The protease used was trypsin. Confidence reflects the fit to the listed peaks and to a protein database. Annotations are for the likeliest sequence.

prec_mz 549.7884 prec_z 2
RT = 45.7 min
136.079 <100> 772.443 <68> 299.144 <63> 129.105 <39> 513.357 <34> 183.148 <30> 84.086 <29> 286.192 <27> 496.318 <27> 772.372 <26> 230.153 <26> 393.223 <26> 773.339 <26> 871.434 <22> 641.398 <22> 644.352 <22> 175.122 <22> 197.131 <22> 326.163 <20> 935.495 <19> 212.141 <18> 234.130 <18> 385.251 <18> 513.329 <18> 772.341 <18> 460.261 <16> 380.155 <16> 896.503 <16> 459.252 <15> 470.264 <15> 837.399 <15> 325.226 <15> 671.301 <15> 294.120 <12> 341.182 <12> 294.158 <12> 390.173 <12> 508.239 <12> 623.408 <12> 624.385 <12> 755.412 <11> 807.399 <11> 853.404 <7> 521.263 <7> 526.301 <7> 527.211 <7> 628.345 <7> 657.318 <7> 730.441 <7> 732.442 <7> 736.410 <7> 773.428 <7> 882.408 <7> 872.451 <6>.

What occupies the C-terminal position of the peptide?
Lysine (K)

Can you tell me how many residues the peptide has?
It contains 8 residues.

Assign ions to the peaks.
513.357	y(4)
641.398	y(5)
772.443	y(6)
935.495	y(7)
286.192	y(2)-17
496.318	y(4)-17
624.385	y(5)-17
755.412	y(6)-17
299.144	a(2)

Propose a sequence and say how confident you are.
YYMQPLRK, 98%

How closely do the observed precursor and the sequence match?
The calculated m/z equals 549.7919; accordingly, the error equals -6.3 ppm.

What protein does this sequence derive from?
Probable L-asparaginase (ansA, O25424, Helicobacter pylori), residues 195 to 202.